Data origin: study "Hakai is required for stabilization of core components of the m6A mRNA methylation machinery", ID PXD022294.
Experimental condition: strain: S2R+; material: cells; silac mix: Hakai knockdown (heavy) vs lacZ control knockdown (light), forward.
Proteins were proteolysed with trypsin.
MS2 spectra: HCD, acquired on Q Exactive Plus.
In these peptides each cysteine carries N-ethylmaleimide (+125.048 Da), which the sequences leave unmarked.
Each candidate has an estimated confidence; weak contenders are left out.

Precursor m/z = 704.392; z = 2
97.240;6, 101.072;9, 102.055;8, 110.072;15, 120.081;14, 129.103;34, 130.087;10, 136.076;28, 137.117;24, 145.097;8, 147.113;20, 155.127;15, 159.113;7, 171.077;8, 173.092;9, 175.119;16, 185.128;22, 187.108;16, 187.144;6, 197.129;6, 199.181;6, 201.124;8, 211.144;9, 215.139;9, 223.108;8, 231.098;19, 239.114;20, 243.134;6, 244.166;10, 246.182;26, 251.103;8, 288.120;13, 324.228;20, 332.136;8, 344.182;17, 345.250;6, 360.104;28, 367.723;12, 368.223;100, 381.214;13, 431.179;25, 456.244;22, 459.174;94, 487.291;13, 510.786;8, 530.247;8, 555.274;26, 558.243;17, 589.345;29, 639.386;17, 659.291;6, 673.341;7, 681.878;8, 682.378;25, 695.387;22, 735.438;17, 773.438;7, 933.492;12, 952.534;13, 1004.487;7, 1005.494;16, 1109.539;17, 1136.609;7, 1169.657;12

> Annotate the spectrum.
368.22  y6++
589.35  y10++
185.13  y1
695.39  precursor-H2O++
456.24  y4
231.10  b2
344.18  b3
735.44  y6
952.53  b8
102.06  E immonium
1136.61  b10
673.34  b6

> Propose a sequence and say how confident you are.
TELLTDLR[+10.0083]PSSR[+10.0083] - 0.99

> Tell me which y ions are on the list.
y1, y4, y6 and y10.

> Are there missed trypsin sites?
There are none.

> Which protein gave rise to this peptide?
Uncharacterized protein, isoform F (Dmel\CG42354, M9PHV4), residues 54 to 65 (shared; other genes: 1).

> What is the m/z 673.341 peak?
The ion at m/z 673.341 is b6, corresponding to the first 6 residues (TELLTD), charge 1+.